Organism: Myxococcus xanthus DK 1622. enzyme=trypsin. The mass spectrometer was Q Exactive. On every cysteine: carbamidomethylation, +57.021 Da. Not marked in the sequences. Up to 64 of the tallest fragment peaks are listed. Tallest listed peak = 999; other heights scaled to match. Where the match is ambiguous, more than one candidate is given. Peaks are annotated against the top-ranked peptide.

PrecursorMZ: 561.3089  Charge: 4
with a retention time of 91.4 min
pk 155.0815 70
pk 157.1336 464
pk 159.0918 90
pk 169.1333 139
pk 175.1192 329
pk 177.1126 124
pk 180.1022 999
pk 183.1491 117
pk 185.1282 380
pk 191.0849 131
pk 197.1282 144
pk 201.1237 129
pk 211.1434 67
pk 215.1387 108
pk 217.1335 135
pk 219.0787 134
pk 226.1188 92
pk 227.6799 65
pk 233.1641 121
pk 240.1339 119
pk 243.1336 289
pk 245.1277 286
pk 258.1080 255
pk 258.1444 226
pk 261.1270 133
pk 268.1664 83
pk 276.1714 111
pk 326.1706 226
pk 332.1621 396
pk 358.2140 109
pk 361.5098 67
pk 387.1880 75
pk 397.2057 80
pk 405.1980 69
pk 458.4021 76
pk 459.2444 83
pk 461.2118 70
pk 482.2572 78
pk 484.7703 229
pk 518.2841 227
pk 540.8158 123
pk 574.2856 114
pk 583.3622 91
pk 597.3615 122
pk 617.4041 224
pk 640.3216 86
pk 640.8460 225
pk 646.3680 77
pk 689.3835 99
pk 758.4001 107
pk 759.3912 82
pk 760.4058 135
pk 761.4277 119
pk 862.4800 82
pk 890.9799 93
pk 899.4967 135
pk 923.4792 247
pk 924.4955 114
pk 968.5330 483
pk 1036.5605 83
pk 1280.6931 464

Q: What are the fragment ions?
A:
405.1980 y3
518.2841 y4
646.3680 y5
760.4058 y6
923.4792 y7
1036.5605 y8
1280.6931 y10
640.8460 y10 2+
899.4967 y14 2+
261.1270 b2
332.1621 b3
574.2856 b5
258.1444 y2-H2O
387.1880 y3-H2O
890.9799 y14-NH3 2+
197.1282 b2-CH4SO
268.1664 b3-CH4SO
358.2140 int(PFI)

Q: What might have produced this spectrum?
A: IM[+15.9949]ALELFKPFIYNKLEEK
Chance of being right: 0.99

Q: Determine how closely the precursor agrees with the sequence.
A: Error -2.4 ppm vs. calculated m/z 561.3103.

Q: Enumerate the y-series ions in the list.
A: y3, y4, y5, y6, y7, y8, y10 and y14.

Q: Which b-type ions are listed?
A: b2, b3 and b5.

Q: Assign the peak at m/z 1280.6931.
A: The ion observed at m/z 1280.6931 is y10. It represents the last 10 residues (PFIYNKLEEK), charge 1+.